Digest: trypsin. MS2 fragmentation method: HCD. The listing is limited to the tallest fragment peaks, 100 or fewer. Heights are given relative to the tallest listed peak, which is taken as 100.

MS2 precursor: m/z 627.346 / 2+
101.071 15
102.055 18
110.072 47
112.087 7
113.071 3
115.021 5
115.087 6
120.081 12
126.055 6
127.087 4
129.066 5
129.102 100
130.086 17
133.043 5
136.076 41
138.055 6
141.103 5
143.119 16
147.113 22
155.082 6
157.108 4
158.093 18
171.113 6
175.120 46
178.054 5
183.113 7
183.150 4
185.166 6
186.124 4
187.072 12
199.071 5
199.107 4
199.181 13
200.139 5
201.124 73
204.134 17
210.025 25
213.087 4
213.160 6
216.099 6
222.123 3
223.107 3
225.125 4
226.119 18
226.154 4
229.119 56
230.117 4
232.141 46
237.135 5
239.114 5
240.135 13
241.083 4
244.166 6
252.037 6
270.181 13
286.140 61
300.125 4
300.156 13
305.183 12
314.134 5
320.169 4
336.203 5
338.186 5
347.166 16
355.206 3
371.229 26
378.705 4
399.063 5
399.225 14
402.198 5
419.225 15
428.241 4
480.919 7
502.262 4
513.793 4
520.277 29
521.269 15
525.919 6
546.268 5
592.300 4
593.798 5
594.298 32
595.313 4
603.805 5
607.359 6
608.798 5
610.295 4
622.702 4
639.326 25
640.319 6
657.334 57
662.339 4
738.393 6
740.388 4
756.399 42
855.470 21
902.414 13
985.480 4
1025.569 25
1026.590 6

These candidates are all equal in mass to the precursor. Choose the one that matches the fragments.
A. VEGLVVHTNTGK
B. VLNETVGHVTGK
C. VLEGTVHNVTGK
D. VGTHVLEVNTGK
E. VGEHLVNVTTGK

Answer: A
b and y ions matched: 14 for A, 5 for B, 8 for C, 5 for D and 4 for E.

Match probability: 99%
Marked peaks:
- 102.055: Imm-E
- 110.072: Imm-H
- 129.102: y1-18
- 130.086: y1-17
- 143.119: int GL-28
- 147.113: y1
- 171.113: int GL
- 185.166: int LV-28
- 186.124: y2-18
- 187.072: int EG
- 201.124: a2
- 204.134: y2
- 213.160: int LV
- 216.099: int TN
- 229.119: b2
- 237.135: int VH
- 239.114: int HT
- 270.181: int GLV
- 286.140: b3
- 300.156: int EGL
- 305.183: y3
- 336.203: int VVH
- 371.229: a4
- 378.705: y7^2+
- 399.225: b4
- 402.198: y4-17
- 419.225: y4
- 428.241: y8^2+
- 502.262: y5-18
- 520.277: y5
- 639.326: y6-18
- 657.334: y6
- 738.393: y7-18
- 756.399: y7
- 855.470: y8
- 1025.569: y10